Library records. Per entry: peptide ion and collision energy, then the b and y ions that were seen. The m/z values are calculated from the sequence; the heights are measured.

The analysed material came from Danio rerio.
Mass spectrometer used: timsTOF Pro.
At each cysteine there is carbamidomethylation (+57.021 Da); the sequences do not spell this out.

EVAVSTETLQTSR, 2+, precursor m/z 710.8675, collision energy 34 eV
- 229.118   19 (b(2))
- 262.151   11 (y(2))
- 300.155   14 (b(3))
- 363.199   42 (y(3))
- 399.224   35 (b(4))
- 486.256   18 (b(5))
- 491.257   64 (y(4))
- 587.304   18 (b(6))
- 604.341   25 (y(5))
- 705.389   50 (y(6))
- 716.346   11 (b(7))
- 834.432   52 (y(7))
- 930.478   4 (b(9))
- 935.479   41 (y(8))
- 1022.511   100 (y(9))
- 1121.580   20 (y(10))
- 1192.617   14 (y(11))

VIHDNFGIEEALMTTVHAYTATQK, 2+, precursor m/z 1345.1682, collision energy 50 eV
- 350.219   96 (b(3))
- 376.219   52 (y(3))
- 447.256   85 (y(4))
- 465.246   26 (b(4))
- 548.304   100 (y(5))
- 726.357   63 (b(6))
- 782.404   41 (y(7))
- 896.462   50 (b(8))
- 919.463   63 (y(8))
- 1119.579   24 (y(10))
- 1338.669   22 (b(12))

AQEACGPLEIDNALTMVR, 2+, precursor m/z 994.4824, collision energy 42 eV
- 274.187   88 (y(2))
- 329.146   58 (b(3))
- 400.183   33 (b(4))
- 405.228   44 (y(3))
- 506.276   78 (y(4))
- 560.213   100 (b(5))
- 617.235   10 (b(6))
- 619.360   14 (y(5))
- 714.288   38 (b(7))
- 804.440   10 (y(7))
- 827.372   26 (b(8))
- 919.467   52 (y(8))
- 1032.551   61 (y(9))
- 1069.498   25 (b(10))
- 1161.593   27 (y(10))
- 1274.677   44 (y(11))
- 1369.605   26 (b(13))
- 1428.752   22 (y(13))

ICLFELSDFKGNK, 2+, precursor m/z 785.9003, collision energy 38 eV
- 261.156   85 (y(2))
- 274.122   13 (b(2))
- 318.177   24 (y(3))
- 387.206   63 (b(3))
- 446.272   57 (y(4))
- 534.274   90 (b(4))
- 593.341   36 (y(5))
- 663.317   81 (b(5))
- 708.367   72 (y(6))
- 776.401   63 (b(6))
- 795.400   100 (y(7))
- 863.433   24 (b(7))
- 908.484   12 (y(8))
- 978.460   10 (b(8))
- 1037.526   15 (y(9))
- 1125.529   97 (b(9))
- 1184.595   60 (y(10))
- 1297.679   10 (y(11))
- 1457.709   57 (y(12))

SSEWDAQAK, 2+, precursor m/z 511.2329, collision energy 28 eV
- 304.114   9 (b(3))
- 346.208   32 (y(3))
- 417.246   67 (y(4))
- 490.193   20 (b(4))
- 532.273   52 (y(5))
- 718.352   100 (y(6))
- 847.394   8 (y(7))
- 934.427   15 (y(8))

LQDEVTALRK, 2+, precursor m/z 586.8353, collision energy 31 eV
- 242.150   28 (b(2))
- 303.214   15 (y(2))
- 357.177   48 (b(3))
- 416.298   41 (y(3))
- 486.219   25 (b(4))
- 487.335   8 (y(4))
- 588.383   73 (y(5))
- 687.451   100 (y(6))
- 816.494   8 (y(7))
- 870.457   29 (b(8))
- 931.521   20 (y(8))

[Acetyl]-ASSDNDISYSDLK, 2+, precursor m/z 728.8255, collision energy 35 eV
- 260.197   14 (y(2))
- 288.119   28 (b(3))
- 375.224   26 (y(3))
- 403.146   19 (b(4))
- 462.256   29 (y(4))
- 517.189   16 (b(5))
- 625.319   38 (y(5))
- 632.216   16 (b(6))
- 712.351   100 (y(6))
- 745.300   12 (b(7))
- 825.435   29 (y(7))
- 940.462   52 (y(8))
- 1054.505   29 (y(9))
- 1169.532   14 (y(10))
- 1256.564   6 (y(11))
- 1343.596   14 (y(12))

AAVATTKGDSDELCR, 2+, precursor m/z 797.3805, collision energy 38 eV
- 313.187   100 (b(4))
- 335.150   51 (y(2))
- 448.234   58 (y(3))
- 515.282   19 (b(6))
- 577.276   97 (y(4))
- 692.303   37 (y(5))
- 779.335   71 (y(6))
- 815.426   17 (b(9))
- 894.362   15 (y(7))
- 951.384   17 (y(8))
- 1079.479   49 (y(9))
- 1180.526   20 (y(10))
- 1281.574   46 (y(11))

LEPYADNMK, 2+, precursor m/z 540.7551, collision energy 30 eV
- 243.134   32 (b(2))
- 278.153   28 (y(2))
- 392.196   17 (y(3))
- 507.223   21 (y(4))
- 578.260   93 (y(5))
- 689.314   20 (b(6))
- 741.324   100 (y(6))
- 838.376   87 (y(7))
- 967.419   8 (y(8))

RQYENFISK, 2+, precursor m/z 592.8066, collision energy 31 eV
- 234.145   34 (y(2))
- 347.229   76 (y(3))
- 448.230   23 (b(3))
- 494.297   99 (y(4))
- 577.273   45 (b(4))
- 608.340   48 (y(5))
- 691.316   100 (b(5))
- 838.384   23 (b(6))
- 951.468   23 (b(7))
- 1028.505   26 (y(8))
- 1038.500   42 (b(8))